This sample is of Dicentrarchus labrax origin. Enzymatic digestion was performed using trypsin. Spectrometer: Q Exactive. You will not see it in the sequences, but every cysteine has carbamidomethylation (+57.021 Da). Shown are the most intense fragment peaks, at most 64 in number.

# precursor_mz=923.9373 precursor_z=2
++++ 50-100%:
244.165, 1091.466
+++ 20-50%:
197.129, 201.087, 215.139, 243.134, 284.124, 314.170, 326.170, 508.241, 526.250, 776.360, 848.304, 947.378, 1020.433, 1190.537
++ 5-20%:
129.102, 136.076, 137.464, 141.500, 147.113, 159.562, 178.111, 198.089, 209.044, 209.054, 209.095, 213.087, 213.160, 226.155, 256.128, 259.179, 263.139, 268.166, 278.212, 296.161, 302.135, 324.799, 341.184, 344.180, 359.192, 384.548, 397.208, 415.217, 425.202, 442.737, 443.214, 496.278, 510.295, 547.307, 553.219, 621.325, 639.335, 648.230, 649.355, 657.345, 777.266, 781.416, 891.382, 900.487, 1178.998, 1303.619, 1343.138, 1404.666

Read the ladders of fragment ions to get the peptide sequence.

From precursor m/z 923.9373 and charge 2+, the neutral mass comes to 1845.860 Da.

With water plus a proton (19.018) as the starting point, the y ladder from the C-terminus reads:
y1 147.113: +128.095 = K
y2 244.165: +97.052 = P
y3 359.192: +115.027 = D
y(n) 776.360: +417.168 = an open gap
y(n) 891.382: +115.022 = D
y(n) 1020.433: +129.051 = E
y(n) 1091.466: +71.033 = A
y(n) 1190.537: +99.071 = V
y(n) 1303.619: +113.082 = L/I
y(n) 1404.666: +101.047 = T
Whole peptide (MH+) minus the last y ion: 442.20 = an open gap

b ladder, starting at 1.007 for a proton, read from the N-terminus:
b2 243.134: +242.127 = a gap consistent with E + L/I, or K + N
b3 314.170: +71.036 = A
b4 443.214: +129.044 = E
b6 657.345: +214.131 = a gap consistent with L/I + T

Result: [242.127]AETLVAED[417.168]DPK, incomplete where a mass is shown. Each L may be isoleucine.

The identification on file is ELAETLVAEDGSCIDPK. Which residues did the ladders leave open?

EL weighs 242.127, for the gap of 242.127.
GSC[Carbamidomethyl]I weighs 417.168, for the gap of 417.168.
Its calculated mass is 1845.867 Da, and the precursor gives 1845.860.

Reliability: 0.99
Peaks accounted for: y1 = 147.11; y2 = 244.17; y3 = 359.19; y7 = 776.36; y8 = 891.38; y9 = 1020.43; y10 = 1091.47; y11 = 1190.54; y12 = 1303.62; y13 = 1404.67; b2 = 243.13; b3 = 314.17; b4 = 443.21; b6 = 657.35; y1-H2O = 129.10; y2-H2O = 226.16; y3-H2O = 341.18; b3-H2O = 296.16; b4-H2O = 425.20; b5-H2O = 526.25; b6-H2O = 639.34; a2 = 215.14; a4 = 415.22; internal AE = 201.09; internal DP = 213.09; internal LV = 213.16; internal AET-H2O = 284.12; internal AET = 302.14; internal IDP = 326.17; internal ETL = 344.18